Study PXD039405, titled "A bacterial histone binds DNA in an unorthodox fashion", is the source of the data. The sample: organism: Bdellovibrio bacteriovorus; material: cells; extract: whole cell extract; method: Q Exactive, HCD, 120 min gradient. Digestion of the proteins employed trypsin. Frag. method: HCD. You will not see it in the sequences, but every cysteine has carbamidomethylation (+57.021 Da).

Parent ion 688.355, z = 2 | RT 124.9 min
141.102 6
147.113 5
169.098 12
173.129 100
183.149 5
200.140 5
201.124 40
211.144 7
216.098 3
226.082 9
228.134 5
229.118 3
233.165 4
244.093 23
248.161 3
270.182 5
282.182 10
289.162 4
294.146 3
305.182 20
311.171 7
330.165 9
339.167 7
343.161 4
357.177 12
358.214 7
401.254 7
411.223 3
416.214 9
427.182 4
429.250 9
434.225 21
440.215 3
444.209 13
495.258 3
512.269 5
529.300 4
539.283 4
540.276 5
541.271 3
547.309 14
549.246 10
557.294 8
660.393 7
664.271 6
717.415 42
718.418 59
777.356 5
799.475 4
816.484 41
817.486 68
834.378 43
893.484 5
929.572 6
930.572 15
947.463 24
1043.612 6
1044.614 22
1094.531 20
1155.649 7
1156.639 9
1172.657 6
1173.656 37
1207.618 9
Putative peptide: APLFIGIDMEGGR (prob. 0.99)
Molecular formula: C61H98N16O18S
Theoretical neutral mass: 1374.6966 Da
Intensity explained: 19%
Bonds covered: 8 of 12
Stretches of unproven order: A1-P2, M9-E10, G11-R13
Interpreted peaks:
141.102 → a2
169.098 → b2
282.182 → b3
289.162 → y3
401.254 → a4
429.250 → b4
549.246 → y5
664.271 → y6
777.356 → y7
834.378 → y8
947.463 → y9
1094.531 → y10
1207.618 → y11
Likely co-fragmented peptide: TVENIVGLIEGTK (2+), giving y1 147.113, b2 201.124, y2 248.161, y3 305.182, b3 330.165, y4 434.225, b4 444.209, y5 547.309, b5 557.294, y6 660.393, y7 717.415, y8 816.484, y9 929.572, y10 1043.612, y11 1172.657